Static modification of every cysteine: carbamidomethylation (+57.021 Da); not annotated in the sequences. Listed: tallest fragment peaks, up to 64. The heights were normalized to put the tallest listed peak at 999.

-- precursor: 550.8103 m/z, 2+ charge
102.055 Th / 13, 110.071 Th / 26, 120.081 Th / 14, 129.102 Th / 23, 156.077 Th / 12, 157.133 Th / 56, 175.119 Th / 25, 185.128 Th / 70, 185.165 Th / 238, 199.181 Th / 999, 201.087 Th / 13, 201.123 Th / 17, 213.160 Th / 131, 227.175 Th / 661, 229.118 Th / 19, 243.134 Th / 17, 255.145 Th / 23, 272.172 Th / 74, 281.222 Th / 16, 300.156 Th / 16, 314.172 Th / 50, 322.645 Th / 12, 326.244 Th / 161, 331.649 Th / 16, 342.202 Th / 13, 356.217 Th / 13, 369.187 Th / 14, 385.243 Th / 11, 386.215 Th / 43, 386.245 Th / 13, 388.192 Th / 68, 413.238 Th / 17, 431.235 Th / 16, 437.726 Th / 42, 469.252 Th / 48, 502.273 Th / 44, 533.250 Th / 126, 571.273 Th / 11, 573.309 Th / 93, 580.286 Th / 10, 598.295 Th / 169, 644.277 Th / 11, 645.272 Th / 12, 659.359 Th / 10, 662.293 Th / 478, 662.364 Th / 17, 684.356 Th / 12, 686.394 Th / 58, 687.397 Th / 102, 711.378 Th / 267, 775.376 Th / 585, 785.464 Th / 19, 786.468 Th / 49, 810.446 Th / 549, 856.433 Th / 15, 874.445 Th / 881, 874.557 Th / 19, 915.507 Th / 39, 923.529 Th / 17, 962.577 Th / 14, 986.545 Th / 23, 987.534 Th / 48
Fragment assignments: 175.119 y1 +R, 272.172 y2 +P, 386.215 y3 +N, 533.250 y4 +M(+15.99), 662.293 y5 +E, 331.649 y5^2, 775.376 y6 +I, 388.192 y6^2, 874.445 y7 +V, 437.726 y7^2, 987.534 y8 +I, 227.175 b2 +LI, 326.244 b3 +V, 255.145 y2-NH3, 369.187 y3-NH3, 469.252 y4-CH4SO, 598.295 y5-CH4SO, 644.277 y5-H2O, 645.272 y5-NH3, 322.645 y5-H2O^2, 711.378 y6-CH4SO, 810.446 y7-CH4SO, 856.433 y7-H2O, 923.529 y8-CH4SO, 199.181 a2, 185.165 internal IV-CO, 213.160 internal IV, 243.134 internal IE, 342.202 internal VIE, 102.055 E immonium
Peptide call: LIVIEM(+15.99)NPR, probability 65% or IIVIEM(+15.99)NPR, probability 30%
Apparently also in the isolation window: LAEVLAAANAR (2+), giving 185.128 b2, 314.172 b3, 413.238 b4, 431.235 y4, 502.273 y5, 573.309 y6, 686.394 y7, 785.464 y8

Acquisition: The proteins were cleaved with trypsin. Mass spectrometer Orbitrap Exploris 480, fragmentation HCD.